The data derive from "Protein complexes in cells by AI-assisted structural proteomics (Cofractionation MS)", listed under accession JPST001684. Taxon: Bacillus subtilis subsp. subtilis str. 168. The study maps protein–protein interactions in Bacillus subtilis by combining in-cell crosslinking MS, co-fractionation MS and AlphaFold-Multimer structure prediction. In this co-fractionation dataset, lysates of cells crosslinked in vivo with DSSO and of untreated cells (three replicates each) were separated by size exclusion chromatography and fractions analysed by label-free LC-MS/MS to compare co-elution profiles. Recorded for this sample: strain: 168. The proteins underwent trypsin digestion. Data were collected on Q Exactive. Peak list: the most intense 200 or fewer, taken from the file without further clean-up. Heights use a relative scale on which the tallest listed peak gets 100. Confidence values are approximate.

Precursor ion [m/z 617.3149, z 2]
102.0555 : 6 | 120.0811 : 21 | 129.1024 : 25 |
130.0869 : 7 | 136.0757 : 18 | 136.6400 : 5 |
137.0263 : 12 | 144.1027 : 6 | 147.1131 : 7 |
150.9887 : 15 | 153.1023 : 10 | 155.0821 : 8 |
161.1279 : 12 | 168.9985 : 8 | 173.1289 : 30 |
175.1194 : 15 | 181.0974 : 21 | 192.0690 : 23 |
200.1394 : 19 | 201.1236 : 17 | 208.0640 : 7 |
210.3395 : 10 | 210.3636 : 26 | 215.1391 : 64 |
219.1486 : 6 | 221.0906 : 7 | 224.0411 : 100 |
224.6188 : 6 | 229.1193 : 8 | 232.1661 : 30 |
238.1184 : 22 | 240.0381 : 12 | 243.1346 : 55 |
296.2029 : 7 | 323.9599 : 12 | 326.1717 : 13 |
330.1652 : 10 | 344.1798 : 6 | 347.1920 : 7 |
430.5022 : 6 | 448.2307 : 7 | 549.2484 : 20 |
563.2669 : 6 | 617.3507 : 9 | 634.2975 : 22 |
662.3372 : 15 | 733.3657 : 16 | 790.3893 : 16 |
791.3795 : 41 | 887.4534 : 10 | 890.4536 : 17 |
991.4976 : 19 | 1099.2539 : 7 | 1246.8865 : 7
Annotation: no assignments
Peptide: unidentified